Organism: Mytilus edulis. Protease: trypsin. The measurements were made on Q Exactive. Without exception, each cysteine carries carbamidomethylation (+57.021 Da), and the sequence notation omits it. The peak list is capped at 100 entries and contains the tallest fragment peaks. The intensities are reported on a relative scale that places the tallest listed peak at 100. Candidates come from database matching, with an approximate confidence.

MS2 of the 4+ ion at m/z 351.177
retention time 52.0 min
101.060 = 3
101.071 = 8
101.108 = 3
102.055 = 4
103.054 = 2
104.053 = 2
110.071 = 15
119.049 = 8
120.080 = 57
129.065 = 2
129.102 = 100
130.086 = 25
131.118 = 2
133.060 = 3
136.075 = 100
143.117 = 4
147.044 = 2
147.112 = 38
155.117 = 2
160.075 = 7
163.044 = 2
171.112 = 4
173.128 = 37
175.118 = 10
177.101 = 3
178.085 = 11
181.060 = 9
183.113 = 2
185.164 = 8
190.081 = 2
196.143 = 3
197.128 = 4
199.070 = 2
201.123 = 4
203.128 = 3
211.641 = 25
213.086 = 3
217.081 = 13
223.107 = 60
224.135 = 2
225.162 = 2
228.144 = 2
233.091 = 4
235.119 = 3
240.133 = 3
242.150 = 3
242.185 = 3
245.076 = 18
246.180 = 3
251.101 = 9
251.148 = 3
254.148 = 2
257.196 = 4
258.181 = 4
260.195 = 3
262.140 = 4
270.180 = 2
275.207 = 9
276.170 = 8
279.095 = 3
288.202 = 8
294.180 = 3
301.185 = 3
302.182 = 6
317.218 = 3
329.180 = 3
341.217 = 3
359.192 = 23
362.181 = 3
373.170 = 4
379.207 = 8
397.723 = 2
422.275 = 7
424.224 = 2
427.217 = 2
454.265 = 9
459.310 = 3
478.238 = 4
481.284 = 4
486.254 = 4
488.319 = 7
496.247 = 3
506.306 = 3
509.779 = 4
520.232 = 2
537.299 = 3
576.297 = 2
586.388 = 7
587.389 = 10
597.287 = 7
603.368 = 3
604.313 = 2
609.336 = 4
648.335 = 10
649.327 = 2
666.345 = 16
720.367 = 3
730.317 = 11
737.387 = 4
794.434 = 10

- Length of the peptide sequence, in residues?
  11 residues.

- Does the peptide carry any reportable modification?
  No.

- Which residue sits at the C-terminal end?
  Lysine, i.e. K.

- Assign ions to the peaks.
  101.108 -> immonium K; 102.055 -> immonium E; 120.080 -> immonium F; 129.102 -> y1-H2O; 130.086 -> y1-NH3; 136.075 -> immonium Y; 147.112 -> y1; 203.128 -> y3-NH3++; 211.641 -> y3++; 217.081 -> int(DE-CO); 223.107 -> a2; 233.091 -> b2-H2O; 242.185 -> int(LK); 245.076 -> int(DE); 251.101 -> b2; 257.196 -> y2-H2O; 258.181 -> y2-NH3; 275.207 -> y2; 276.170 -> int(FK); 279.095 -> int(YD); 373.170 -> int(KED); 397.723 -> y6++; 422.275 -> y3; 454.265 -> y7++; 486.254 -> int(DELK); 509.779 -> y8-H2O++; 537.299 -> y4; 576.297 -> y9++; 648.335 -> y5-H2O; 649.327 -> y5-NH3; 666.345 -> y5; 794.434 -> y6

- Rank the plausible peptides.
  1) SYDELKEDFKK (0.99)

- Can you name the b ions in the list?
  b2.

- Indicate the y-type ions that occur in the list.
  y1, y2, y3, y4, y5, y6, y7 and y9.

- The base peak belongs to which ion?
  m/z 136.075 is assigned as immonium Y, that is, the immonium ion of tyrosine.